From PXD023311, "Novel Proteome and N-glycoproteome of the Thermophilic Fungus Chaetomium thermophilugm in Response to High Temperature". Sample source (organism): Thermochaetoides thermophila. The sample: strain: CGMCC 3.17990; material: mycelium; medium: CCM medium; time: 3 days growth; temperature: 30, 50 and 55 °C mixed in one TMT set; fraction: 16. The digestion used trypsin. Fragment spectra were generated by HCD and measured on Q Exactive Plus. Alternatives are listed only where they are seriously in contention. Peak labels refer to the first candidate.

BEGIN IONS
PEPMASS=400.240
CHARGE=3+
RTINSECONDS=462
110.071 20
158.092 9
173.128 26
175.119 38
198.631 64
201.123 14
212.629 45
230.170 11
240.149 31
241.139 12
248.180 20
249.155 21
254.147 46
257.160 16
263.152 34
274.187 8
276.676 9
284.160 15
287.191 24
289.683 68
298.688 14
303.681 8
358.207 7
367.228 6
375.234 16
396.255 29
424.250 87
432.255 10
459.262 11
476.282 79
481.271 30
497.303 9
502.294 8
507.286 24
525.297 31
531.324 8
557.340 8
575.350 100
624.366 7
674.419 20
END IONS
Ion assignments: {"y1 +R": 175.119, "y2 +V": 274.187, "y3 +T": 375.234, "y4 +T": 476.282, "y5 +V": 575.350, "y6 +V": 674.419, "b1 +(tmt)-G": 287.191, "b2 +H": 424.250, "b2^2": 212.629, "b3 +T": 525.297, "b3^2": 263.152, "b4 +V": 624.366, "y1-17": 158.092, "y2-17": 257.160, "y3-17": 358.207, "y5-18": 557.340, "b3-18": 507.286, "b3-18^2": 254.147, "b4-18^2": 303.681, "a2": 396.255, "a3": 497.303, "internal TV-28": 173.128, "internal TV": 201.123, "H immonium": 110.071, "cleaved tag": 230.170}
Putative peptide: (tmt)-GHTVVTTVR (confident)
Formula: C49[13C]4H92N15[15N]O15; Monoisotopic mass: 1197.7033 Da; Share of listed intensity explained: 69%; Backbone bonds with an ion: 8 of 8; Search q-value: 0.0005; Species: Chaetomium thermophilum; Residues the ladder does not order: none